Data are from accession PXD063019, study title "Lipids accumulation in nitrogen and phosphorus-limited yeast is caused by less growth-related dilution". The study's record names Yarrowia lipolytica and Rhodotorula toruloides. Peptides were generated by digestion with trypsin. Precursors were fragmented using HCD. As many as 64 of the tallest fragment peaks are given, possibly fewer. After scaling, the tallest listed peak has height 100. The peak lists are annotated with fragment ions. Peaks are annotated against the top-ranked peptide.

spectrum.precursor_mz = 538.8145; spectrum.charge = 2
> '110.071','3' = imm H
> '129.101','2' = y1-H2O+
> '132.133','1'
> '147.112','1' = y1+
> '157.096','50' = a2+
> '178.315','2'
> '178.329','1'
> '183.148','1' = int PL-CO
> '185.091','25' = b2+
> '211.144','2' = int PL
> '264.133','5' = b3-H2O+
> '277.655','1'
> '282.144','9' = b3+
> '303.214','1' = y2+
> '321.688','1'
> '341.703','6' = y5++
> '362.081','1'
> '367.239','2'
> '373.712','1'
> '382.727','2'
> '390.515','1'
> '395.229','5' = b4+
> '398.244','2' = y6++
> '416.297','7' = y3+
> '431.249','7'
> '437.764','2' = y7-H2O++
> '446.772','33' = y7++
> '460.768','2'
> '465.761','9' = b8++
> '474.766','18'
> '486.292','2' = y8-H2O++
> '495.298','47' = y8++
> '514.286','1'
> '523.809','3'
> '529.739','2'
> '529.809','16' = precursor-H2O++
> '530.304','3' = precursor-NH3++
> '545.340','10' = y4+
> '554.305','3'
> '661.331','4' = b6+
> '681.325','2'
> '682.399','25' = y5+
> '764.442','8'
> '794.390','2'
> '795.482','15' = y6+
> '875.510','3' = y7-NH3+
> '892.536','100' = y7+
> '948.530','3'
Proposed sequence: SPPLHELRK
How sure: 99%
Alternatives: none found
Monoisotopic mass: 1075.6138 Da
Cleavages seen: 8 of 8
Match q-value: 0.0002
Observed mass: 1075.614 Da
Order taken from the database: none